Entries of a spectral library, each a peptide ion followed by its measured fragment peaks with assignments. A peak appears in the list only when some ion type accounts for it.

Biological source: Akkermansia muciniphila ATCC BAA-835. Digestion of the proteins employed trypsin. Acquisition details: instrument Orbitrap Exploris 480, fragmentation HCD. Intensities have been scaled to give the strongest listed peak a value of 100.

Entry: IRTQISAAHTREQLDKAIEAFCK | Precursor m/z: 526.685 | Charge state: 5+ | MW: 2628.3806
|| m/z || Abund || assignment ||
|| 110.0716 || 15 || H immonium ||
|| 120.0807 || 12 || F immonium ||
|| 129.1025 || 29 || y1-H2O ||
|| 130.0862 || 10 || y1-NH3 ||
|| 147.1126 || 13 || y1 ||
|| 250.1224 || 16 || y2 ||
|| 250.1543 || 11 || b4(2+) ||
|| 350.2116 || 11 || b6(2+) ||
|| 468.2271 || 22 || y4 ||
|| 499.2990 || 100 || b4 ||
|| 523.2805 || 17 || precursor-NH3(5+) ||
|| 523.4780 || 14 || precursor-NH3(5+) iso1 ||
|| 523.6796 || 16 || precursor-NH3(5+) iso2 ||
|| 574.3096 || 11 || b15(3+) ||
|| 596.9739 || 33 || y15(3+) ||
|| 612.3843 || 18 || b5 ||
|| 620.6547 || 26 || y16(3+) ||
|| 644.3346 || 33 || y17(3+) ||
|| 673.3440 || 76 || y18(3+) ||
|| 710.3541 || 14 || y6 ||
|| 781.3925 || 12 || y7 ||
|| 860.9592 || 12 || b15(2+) ||
Probability correct: 0.99

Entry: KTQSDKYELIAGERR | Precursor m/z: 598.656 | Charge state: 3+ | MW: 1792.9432
|| m/z || Abund || assignment ||
|| 101.1074 || 5 || a1 ||
|| 166.1136 || 19 || y2(2+) ||
|| 175.1189 || 15 || y1 ||
|| 212.1390 || 5 || b2-H2O ||
|| 230.1499 || 4 || b2 ||
|| 331.2198 || 6 || y2 ||
|| 407.7488 || 8 || y7(2+) ||
|| 517.2792 || 6 || y4 ||
|| 553.8008 || 6 || y9(2+) ||
|| 555.9565 || 18 || y14(3+) ||
|| 560.2688 || 4 || b5 ||
|| 571.2951 || 7 || y5-NH3 ||
|| 588.3207 || 11 || y5 ||
|| 592.6521 || 22 || precursor-H2O(3+) ||
|| 592.9821 || 54 || precursor-NH3(3+) ||
|| 617.8490 || 30 || y10(2+) ||
|| 675.3619 || 9 || y11(2+) ||
|| 701.4052 || 4 || y6 ||
|| 718.8785 || 38 || y12(2+) ||
|| 773.9034 || 9 || y13-H2O(2+) ||
|| 774.3983 || 21 || y13-NH3(2+) ||
|| 782.9081 || 52 || y13(2+) ||
|| 824.4253 || 13 || y14-H2O(2+) ||
|| 824.9244 || 17 || y14-NH3(2+) ||
|| 833.4320 || 100 || y14(2+) ||
Probability correct: 0.99

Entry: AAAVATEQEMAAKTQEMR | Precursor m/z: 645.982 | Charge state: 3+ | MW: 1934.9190
|| m/z || Abund || assignment ||
|| 115.0865 || 29 || a2 ||
|| 143.0814 || 50 || b2 ||
|| 143.1178 || 24 || internal-AV-CO ||
|| 171.1128 || 13 || internal-AV ||
|| 175.1190 || 6 || y1 ||
|| 214.1186 || 63 || b3 ||
|| 242.1501 || 8 || internal-AAV ||
|| 258.1088 || 6 || internal-EQ ||
|| 285.1929 || 19 || a4 ||
|| 306.1595 || 12 || y2 ||
|| 313.1871 || 15 || b4 ||
|| 533.2646 || 4 || y9(2+) ||
|| 563.2612 || 6 || y4 ||
|| 597.7831 || 6 || y10(2+) ||
|| 652.8074 || 5 || y11-H2O(2+) ||
|| 653.3033 || 11 || y11-NH3(2+) ||
|| 661.8133 || 17 || y11(2+) ||
|| 664.3081 || 21 || y5 ||
|| 717.3281 || 7 || y12-H2O(2+) ||
|| 726.3343 || 19 || y12(2+) ||
|| 767.8531 || 4 || y13-H2O(2+) ||
|| 768.3529 || 5 || y13-H2O(2+) iso1 ||
|| 776.8588 || 52 || y13(2+) ||
|| 792.4034 || 17 || y6 ||
|| 803.3723 || 17 || y14-H2O(2+) ||
|| 812.3770 || 100 || y14(2+) ||
|| 852.9085 || 4 || y15-H2O(2+) ||
|| 861.9125 || 24 || y15(2+) ||
|| 863.4376 || 25 || y7 ||
|| 888.9194 || 4 || y16-NH3(2+) ||
|| 897.4310 || 19 || y16(2+) ||
|| 934.4777 || 26 || y8 ||
|| 1065.5175 || 22 || y9 ||
|| 1194.5620 || 16 || y10 ||
|| 1322.6167 || 7 || y11 ||
Probability correct: 0.99